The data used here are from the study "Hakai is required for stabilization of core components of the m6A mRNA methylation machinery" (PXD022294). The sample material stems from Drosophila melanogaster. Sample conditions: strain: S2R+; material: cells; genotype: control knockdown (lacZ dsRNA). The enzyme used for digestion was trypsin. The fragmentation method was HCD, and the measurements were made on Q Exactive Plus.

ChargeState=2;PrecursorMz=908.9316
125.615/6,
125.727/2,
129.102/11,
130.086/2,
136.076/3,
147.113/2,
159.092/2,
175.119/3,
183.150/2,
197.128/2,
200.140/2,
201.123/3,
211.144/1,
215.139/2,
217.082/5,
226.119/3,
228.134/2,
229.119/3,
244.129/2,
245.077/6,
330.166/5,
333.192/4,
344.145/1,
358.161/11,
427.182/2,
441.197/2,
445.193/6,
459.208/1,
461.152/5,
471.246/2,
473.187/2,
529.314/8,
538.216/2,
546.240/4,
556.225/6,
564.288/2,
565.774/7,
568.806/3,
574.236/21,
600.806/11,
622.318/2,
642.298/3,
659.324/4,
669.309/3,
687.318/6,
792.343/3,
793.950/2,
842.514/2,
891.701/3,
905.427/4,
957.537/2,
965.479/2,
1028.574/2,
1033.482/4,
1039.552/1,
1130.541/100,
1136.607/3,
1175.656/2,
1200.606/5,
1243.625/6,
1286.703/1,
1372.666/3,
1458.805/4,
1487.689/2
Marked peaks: 175.119 -> y1 +R; 564.288 -> y5; 792.343 -> y6 +C(+125.05); 905.427 -> y7 +L; 1033.482 -> y9 +GA; 1130.541 -> y10 +P; 565.774 -> y10(2+); 1243.625 -> y11 +I; 622.318 -> y11(2+); 1372.666 -> y12 +E; 1487.689 -> y13 +D; 217.082 -> b2 +TD; 330.166 -> b3 +I; 445.193 -> b4 +D; 574.236 -> b5 +E; 687.318 -> b6 +I; 427.182 -> b4-H2O; 556.225 -> b5-H2O; 669.309 -> b6-H2O; 546.240 -> a5; 659.324 -> a6; 183.150 -> int IP-CO; 201.123 -> int DI-CO; 211.144 -> int IP; 226.119 -> int PGA; 229.119 -> int DI; 245.077 -> int DE; 344.145 -> int DID; 358.161 -> int IDE; 471.246 -> int IDEI; 473.187 -> int DIDE
Match: TDIDEIPGALC(+125.05)GFQGR (0.99)
Modifications: N-ethylmaleimide on C11 | Formula: C78H121N21O27S | Precursor error: +1.4 ppm | Bond coverage: 10 of 15 | Source protein: Splicing factor 3B subunit 3 (Sf3b3, Q9W0M7) | Position in protein: 953-968 | Protein's organism: Drosophila melanogaster | Residues whose order the peaks leave open: T1-D2, G8-A9, G12-G15